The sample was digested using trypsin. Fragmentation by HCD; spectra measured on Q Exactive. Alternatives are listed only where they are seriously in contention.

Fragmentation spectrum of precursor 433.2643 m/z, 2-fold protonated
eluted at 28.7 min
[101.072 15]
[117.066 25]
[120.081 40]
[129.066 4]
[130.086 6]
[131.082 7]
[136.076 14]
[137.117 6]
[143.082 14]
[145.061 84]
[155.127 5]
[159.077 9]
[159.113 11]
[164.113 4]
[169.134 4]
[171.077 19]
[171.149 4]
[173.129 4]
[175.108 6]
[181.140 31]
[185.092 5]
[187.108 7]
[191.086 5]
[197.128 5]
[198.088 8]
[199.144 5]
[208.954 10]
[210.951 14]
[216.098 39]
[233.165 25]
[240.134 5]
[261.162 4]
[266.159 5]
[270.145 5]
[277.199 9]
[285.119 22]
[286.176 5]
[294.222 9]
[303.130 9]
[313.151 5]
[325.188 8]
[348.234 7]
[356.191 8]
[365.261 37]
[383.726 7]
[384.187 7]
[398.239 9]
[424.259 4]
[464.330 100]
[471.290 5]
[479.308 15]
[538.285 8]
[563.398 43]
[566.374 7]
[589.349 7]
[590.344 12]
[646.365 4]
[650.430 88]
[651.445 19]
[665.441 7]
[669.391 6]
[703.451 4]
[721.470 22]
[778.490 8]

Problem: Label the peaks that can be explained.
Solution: y4 at 464.33 | y6 at 650.43 | b2 at 145.06 | y5 at 563.40 | b3 at 216.10 | y3 at 365.26 | y1 at 181.14 | a2 at 117.07 | y7 at 721.47 | b4-18 at 285.12 | internal GA-28 at 101.07 | internal SV-28 at 159.11 | b4 at 303.13 | internal AS at 159.08 | y2 at 294.22 | y2-17 at 277.20 | y8 at 778.49 | b3-18 at 198.09 | internal SV at 187.11 | b5-18 at 384.19 | internal AS-28 at 131.08 | y3-17 at 348.23 | internal SVV at 286.18 | internal VV at 199.14 | y7-18 at 703.45 | y1-17 at 164.11 | internal GA at 129.07 | p-18^2 at 424.26 | internal VV-28 at 171.15

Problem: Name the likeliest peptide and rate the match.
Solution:
1) SGASVVAIR(+6), 99%

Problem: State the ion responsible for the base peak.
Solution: The peak at m/z 464.330 is y4: the last 4 residues (VAIR), charge 1+.

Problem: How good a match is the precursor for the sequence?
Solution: Error in ppm: +1.8 (calculated m/z 433.2635).

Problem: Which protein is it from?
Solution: Heterochromatin protein 1-binding protein 3 (HP1BP3, Q5SSJ5), residues 176 to 184.

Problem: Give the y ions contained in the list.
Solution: y1, y2, y3, y4, y5, y6, y7 and y8.